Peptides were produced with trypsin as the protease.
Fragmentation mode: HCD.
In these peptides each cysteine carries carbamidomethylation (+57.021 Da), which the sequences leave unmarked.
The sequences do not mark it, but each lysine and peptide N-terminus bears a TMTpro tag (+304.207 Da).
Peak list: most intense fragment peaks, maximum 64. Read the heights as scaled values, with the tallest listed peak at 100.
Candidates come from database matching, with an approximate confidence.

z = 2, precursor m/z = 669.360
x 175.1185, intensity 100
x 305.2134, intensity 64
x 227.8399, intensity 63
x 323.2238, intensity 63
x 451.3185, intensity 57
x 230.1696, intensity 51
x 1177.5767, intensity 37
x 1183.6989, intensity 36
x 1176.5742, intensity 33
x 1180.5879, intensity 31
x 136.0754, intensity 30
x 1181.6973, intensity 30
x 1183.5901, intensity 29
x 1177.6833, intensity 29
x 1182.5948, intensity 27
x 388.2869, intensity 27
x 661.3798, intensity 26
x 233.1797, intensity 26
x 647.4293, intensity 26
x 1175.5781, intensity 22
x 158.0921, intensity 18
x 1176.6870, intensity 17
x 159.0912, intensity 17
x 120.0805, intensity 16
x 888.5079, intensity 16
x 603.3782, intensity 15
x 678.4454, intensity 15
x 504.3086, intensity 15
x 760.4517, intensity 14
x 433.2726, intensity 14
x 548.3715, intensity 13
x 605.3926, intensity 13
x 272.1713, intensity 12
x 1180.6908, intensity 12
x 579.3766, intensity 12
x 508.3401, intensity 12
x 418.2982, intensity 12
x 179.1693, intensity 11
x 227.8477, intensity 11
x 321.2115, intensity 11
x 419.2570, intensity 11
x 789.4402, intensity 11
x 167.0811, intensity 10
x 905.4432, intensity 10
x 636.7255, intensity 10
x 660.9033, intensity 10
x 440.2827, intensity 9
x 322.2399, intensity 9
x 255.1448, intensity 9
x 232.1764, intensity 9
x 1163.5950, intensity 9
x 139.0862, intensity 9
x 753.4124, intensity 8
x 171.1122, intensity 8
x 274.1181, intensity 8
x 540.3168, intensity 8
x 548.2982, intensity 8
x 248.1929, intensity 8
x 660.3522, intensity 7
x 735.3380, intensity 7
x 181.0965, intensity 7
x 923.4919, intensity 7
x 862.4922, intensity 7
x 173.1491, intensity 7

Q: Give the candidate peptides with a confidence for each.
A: QAVTASWDR [probable]

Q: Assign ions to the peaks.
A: y1-17 158.0921, immonium W 159.0912, y1 175.1185, cleaved tag 305.2134, b1 433.2726, b2 504.3086, b3 603.3782, prec-18^2+ 660.3522, y6 735.3380, b6 862.4922, y8 905.4432, b8 1163.5950

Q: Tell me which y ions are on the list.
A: y1, y6 and y8.